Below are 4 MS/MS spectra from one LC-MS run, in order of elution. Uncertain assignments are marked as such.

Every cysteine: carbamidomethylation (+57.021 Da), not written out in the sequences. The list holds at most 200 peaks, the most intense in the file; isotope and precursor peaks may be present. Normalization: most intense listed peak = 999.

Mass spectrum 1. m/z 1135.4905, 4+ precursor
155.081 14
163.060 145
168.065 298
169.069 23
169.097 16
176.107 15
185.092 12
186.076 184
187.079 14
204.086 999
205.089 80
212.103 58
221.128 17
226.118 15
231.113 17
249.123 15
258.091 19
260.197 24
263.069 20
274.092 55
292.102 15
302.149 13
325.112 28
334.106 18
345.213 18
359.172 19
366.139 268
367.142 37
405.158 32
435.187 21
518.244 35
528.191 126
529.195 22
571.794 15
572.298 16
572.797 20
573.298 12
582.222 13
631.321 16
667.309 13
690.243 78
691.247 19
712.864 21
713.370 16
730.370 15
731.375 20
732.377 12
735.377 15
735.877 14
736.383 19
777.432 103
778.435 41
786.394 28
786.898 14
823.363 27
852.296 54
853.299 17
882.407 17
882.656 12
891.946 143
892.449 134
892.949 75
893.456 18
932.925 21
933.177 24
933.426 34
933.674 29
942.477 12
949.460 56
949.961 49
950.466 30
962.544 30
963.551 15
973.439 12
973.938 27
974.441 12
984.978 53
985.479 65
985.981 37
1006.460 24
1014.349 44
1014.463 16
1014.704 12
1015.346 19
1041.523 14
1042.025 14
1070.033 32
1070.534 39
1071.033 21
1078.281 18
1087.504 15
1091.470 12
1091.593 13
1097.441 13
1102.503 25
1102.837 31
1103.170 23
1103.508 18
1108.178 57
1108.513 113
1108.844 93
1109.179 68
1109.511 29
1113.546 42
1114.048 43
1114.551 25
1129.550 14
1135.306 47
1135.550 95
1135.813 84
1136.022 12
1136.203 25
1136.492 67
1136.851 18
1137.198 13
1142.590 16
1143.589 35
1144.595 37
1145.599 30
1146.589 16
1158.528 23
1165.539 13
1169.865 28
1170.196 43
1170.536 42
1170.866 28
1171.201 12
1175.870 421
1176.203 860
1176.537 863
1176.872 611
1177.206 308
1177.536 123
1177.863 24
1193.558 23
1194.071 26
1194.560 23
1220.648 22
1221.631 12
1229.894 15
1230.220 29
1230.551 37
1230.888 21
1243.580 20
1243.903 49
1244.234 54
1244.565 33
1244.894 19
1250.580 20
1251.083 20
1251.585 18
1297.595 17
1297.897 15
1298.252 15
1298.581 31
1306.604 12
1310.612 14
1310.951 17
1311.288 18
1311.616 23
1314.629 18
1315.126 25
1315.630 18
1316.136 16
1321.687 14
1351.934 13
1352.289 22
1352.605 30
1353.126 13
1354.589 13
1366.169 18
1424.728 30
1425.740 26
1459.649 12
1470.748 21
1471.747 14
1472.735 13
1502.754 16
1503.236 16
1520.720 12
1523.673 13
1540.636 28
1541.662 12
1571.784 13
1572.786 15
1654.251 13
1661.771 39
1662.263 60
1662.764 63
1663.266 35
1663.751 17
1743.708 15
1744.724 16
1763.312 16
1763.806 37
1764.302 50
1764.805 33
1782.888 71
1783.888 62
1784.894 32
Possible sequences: {"FTADM[+15.9949]LQNCSGLADPNFGFEEGKPCFIIK with an N-glycan of about 1216 Da, composition not settled": "90%"}
Assigned peaks: oxonium HexNAc 204.086, Y1^3 iso2 1176.537, Y1^3 iso1 1176.203, Y1^3 iso3 1176.872, Y1^3 1175.870, oxonium HexNAc-2H2O 168.065, oxonium HexHexNAc 366.139, oxonium HexNAc-H2O 186.076, y15^2 891.946, y15^2 iso1 892.449, oxonium Hex2HexNAc 528.191, Y0^3 iso1 1108.513, y6 777.432, Y0^3 iso2 1108.844, oxonium HexNAc iso1 205.089, y15^2 iso2 892.949, y15 1782.888, Y0^3 iso3 1109.179, y17^2 iso1 985.479, Y0^2 iso2 1662.764, y15 iso1 1783.888, Y0^2 iso1 1662.263, int(PN) 212.103, Y0^3 1108.178, y16^2 949.460, y17^2 984.978, Y1^2 iso2 1764.302, y16^2 iso1 949.961, y20^2 iso1 1114.048, y20^2 1113.546, y6 iso1 778.435, Y0^2 1661.771, y19^2 iso1 1070.534, y17^2 iso2 985.981, oxonium HexHexNAc iso1 367.142, Y1^2 iso1 1763.806, int(PCFI) 518.244, Y0^2 iso3 1663.266, Y2^4 iso2 933.426, Y1^2 iso3 1764.805, int(PCF) 405.158, y15 iso2 1784.894, y19^2 1070.033, y8 962.544, y16^2 iso2 950.466, y12 1424.728, Y2^4 iso3 933.674, y13^2 786.394, b14 1540.636, b7 823.363, y12 iso1 1425.740, y20^2 iso2 1114.551, y2 260.197, Y2^4 iso1 933.177, y21^2 1193.558, oxonium HexNAc-2H2O iso1 169.069, oxonium Hex2HexNAc iso1 529.195, y19^2 iso2 1071.033, y12^2 712.864, b4 435.187, Y2^4 932.925, int(DM[+15.9949]) 263.069, y22^2 1250.580, y22^2 iso1 1251.083, int(PC) 258.091, int(PNF) 359.172, y22^2 iso2 1251.585, y15^2 iso3 893.456, int(ADM[+15.9949]) 334.106, b2-H2O 231.113, a2 221.128, Y1^2 1763.312, y12^2 iso1 713.370, y8 iso1 963.551, b2 249.123, y13 iso1 1572.786, y13^2 iso1 786.898, y18^2 1041.523, oxonium HexNAc-H2O iso1 187.079, y18^2 iso1 1042.025, b12 1354.589, b3-H2O 302.149, y9 1091.593, b5 582.222, b9 1097.441, y13 1571.784

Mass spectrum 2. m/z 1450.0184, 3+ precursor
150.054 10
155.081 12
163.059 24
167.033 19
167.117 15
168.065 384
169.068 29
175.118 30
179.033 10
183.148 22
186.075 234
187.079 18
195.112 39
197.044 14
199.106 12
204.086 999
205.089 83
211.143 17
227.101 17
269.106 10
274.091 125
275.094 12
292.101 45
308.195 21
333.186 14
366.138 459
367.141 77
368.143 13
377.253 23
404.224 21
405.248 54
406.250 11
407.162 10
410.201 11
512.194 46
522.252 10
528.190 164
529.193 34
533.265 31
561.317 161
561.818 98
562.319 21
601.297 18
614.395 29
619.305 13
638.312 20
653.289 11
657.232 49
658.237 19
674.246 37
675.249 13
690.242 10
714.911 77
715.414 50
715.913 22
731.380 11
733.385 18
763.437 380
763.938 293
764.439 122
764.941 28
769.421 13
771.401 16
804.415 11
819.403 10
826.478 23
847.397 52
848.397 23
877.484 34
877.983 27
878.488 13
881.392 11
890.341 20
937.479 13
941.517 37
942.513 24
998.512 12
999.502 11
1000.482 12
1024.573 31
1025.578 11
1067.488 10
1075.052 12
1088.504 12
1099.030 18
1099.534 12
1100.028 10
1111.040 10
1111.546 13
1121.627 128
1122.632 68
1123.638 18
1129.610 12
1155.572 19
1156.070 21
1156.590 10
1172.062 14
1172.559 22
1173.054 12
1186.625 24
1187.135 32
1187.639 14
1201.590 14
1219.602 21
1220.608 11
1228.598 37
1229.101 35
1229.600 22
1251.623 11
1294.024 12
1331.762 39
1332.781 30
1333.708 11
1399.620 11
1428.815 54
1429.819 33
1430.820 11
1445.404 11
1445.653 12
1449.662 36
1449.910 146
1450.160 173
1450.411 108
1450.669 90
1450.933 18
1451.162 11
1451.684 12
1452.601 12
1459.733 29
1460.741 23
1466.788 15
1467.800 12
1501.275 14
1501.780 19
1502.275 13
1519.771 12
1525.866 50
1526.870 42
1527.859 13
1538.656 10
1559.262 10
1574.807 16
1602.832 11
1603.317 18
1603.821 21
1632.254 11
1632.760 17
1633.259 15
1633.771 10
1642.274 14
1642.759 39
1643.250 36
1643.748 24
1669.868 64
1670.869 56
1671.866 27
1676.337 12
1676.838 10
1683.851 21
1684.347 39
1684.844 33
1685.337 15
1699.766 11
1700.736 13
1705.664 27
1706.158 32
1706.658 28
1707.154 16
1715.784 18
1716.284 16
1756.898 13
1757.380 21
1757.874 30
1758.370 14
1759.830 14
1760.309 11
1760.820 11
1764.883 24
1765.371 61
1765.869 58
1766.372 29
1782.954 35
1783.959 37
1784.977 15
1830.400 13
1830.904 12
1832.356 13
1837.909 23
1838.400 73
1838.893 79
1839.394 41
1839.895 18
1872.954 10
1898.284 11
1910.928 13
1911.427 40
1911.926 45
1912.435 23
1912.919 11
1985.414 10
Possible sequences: unassigned

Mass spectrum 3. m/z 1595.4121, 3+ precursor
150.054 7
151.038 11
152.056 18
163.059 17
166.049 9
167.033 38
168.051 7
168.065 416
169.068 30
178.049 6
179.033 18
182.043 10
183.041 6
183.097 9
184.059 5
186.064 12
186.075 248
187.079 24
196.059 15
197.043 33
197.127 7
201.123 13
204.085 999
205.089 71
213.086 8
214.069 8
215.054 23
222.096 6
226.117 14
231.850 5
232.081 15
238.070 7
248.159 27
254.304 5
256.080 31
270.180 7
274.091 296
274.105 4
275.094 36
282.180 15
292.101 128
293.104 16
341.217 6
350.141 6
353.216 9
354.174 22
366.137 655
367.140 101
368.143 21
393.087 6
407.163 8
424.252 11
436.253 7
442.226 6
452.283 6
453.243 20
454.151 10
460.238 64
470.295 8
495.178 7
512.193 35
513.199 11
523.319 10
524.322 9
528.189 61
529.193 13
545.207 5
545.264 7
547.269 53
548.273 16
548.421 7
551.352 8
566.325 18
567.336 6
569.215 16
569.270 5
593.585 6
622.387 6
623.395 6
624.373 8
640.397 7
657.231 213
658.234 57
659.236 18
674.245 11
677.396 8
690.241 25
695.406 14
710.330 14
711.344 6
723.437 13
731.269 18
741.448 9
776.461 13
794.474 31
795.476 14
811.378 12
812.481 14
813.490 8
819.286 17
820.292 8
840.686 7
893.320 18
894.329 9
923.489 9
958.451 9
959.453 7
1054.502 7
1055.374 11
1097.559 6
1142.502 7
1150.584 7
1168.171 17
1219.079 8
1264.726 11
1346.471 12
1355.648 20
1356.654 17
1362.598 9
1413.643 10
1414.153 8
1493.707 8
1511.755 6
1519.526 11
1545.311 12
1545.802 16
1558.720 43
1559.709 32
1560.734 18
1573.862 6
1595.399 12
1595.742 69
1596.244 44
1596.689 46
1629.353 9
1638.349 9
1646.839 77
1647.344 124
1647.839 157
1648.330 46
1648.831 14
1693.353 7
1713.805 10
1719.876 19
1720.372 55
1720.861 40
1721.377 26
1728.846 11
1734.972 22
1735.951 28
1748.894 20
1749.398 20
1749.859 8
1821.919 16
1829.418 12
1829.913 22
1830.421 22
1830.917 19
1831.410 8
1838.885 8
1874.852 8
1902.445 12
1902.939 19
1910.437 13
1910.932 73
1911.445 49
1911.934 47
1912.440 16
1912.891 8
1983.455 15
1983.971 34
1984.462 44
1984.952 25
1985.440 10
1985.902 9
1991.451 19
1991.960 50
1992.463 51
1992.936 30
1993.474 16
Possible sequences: {"VTVLGVATAPQQVLSNGVPVSN[+1694.6027]FTYSPDTK": "90%"}
Modified residues: an N-glycan of composition HexNAc3Hex4Fuc1NeuAc1 on N22 | Molecular formula: C203H327N39O92 | Calculated mass: 4783.2108 Da | Order taken from the database: V1-T2, V3-A9, P10-V13, L14-V18, P19-F23, P27-D28, T29-K30
Assigned peaks: oxonium HexNAc 204.085, oxonium HexHexNAc 366.137, oxonium HexNAc-2H2O 168.065, oxonium NeuAc-H2O 274.091, oxonium HexNAc-H2O 186.075, oxonium HexHexNAcNeuAc 657.231, Y1^2 iso2 1647.839, oxonium NeuAc 292.101, Y1^2 iso1 1647.344, oxonium HexHexNAc iso1 367.140, Y1^2 1646.839, oxonium HexNAc iso1 205.089, y4 460.238, oxonium Hex2HexNAc 528.189, oxonium HexHexNAcNeuAc iso1 658.234, Y1+Fuc^2 iso1 1720.372, y5 547.269, Y5^2 iso2 1992.463, Y5^2 iso1 1991.960, Y1^2 iso3 1648.330, Y1+Fuc^2 iso2 1720.861, oxonium NeuAc-H2O iso1 275.094, oxonium HexHexNAcFuc 512.193, b9-H2O 794.474, oxonium HexNAc-2H2O iso1 169.068, y2 248.159, Y1+Fuc^2 iso3 1721.377, oxonium HexNAc-H2O iso1 187.079, Y3^2 iso1 1829.913, int(PQQ) 354.174, b18 1734.972, Y3^2 iso2 1830.421, oxonium HexHexNAc iso2 368.143, y12 1355.648, int(PQQV) 453.243, Y3^2 iso3 1830.917, Y5^2 1991.451, Y1+Fuc^2 1719.876, int(PQQVL) 566.325, oxonium HexHexNAcNeuAc iso2 659.236, y12 iso1 1356.654, y5 iso1 548.273, Y0^2 iso1 1545.802, oxonium NeuAc iso1 293.104, b3-H2O 282.180, y6 710.330, int(PQ) 226.117, b9-H2O iso1 795.476, b9 812.481, b2 201.123, Y4^2 1910.437, oxonium Hex2HexNAc iso1 529.193, b8-H2O 723.437, Y0^2 1545.311, precursor^3 1595.399, y7 811.378, Y3^2 1829.418, b13 1264.726, oxonium HexHexNAcFuc iso1 513.199, int(GVPV) 353.216, int(PD) 213.086, b9 iso1 813.490, int(VLG) 270.180, int(VP) 197.127, y4-H2O 442.226, int(QVL) 341.217

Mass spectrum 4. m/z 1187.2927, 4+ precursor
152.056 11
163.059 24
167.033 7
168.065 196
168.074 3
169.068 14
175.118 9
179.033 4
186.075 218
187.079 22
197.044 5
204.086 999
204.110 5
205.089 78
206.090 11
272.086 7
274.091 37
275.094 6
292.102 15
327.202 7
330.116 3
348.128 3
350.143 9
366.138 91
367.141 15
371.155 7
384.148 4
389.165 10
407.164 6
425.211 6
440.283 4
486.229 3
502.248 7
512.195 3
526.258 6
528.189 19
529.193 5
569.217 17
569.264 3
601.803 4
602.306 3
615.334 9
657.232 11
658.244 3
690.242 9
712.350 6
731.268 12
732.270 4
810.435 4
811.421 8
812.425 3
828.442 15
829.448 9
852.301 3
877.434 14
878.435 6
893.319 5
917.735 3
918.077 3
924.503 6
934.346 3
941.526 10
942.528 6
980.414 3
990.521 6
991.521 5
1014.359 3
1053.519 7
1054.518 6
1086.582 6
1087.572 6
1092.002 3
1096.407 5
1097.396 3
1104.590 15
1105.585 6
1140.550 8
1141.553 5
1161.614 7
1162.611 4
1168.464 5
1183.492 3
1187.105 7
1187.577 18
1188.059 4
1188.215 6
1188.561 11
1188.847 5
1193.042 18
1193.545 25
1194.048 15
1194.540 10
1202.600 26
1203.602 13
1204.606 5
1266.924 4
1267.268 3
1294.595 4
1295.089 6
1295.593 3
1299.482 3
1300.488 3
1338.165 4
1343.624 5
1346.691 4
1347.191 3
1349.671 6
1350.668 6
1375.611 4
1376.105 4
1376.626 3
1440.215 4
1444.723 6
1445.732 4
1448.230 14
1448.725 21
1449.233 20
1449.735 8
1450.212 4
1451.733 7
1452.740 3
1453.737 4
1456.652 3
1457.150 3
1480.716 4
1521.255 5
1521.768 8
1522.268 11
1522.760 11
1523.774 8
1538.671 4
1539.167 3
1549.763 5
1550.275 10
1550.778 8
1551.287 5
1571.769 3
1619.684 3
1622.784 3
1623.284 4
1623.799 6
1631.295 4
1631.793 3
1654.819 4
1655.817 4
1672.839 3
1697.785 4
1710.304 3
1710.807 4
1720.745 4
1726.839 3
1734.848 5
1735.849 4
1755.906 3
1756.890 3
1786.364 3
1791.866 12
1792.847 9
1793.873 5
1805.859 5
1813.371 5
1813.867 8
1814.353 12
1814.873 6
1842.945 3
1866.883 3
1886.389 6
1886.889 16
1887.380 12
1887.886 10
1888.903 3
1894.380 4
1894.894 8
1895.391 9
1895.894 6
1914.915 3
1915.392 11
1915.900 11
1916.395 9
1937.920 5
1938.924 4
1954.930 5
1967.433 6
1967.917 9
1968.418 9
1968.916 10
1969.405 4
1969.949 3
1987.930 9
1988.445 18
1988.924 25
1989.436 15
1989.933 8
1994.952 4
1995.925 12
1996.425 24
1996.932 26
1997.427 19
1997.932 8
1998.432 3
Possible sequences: none found

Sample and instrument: Protein cleavage by trypsin. The peptide ions were fragmented by HCD.